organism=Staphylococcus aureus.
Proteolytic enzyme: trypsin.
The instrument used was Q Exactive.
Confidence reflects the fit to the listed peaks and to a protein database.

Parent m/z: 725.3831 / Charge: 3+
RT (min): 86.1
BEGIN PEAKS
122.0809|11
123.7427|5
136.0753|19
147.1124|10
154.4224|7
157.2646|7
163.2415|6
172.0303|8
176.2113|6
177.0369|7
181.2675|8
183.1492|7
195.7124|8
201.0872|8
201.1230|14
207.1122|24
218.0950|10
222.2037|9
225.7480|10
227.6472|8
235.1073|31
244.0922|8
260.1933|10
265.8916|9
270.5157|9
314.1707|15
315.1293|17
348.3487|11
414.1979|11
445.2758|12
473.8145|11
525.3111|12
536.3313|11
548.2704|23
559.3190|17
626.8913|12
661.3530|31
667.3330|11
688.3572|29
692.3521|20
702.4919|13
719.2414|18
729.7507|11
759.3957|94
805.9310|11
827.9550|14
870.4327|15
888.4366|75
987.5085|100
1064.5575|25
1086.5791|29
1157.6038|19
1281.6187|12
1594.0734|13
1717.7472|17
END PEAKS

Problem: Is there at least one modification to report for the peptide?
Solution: Modifications to report: none.

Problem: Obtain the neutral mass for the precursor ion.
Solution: Take the m/z, subtract 1.00728, multiply what remains by 3, and you get 2173.127 Da.

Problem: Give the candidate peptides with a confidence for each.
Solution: AYIEAIINEAVVEAENQGIK - 99%

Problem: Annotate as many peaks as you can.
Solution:
y1: 147.1124
y2: 260.1933
y4: 445.2758
y5: 559.3190
y6: 688.3572
y7: 759.3957
y8: 888.4366
y9: 987.5085
y10: 1086.5791
y11: 1157.6038
b2: 235.1073
b5: 548.2704
b6: 661.3530
y8-H2O: 870.4327
a2: 207.1122
EA internal: 201.0872
NE internal: 244.0922
IEA internal: 314.1707
NEA internal: 315.1293
NEAV internal: 414.1979
imm Y: 136.0753

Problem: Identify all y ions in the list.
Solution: y1, y2, y4, y5, y6, y7, y8, y9, y10 and y11.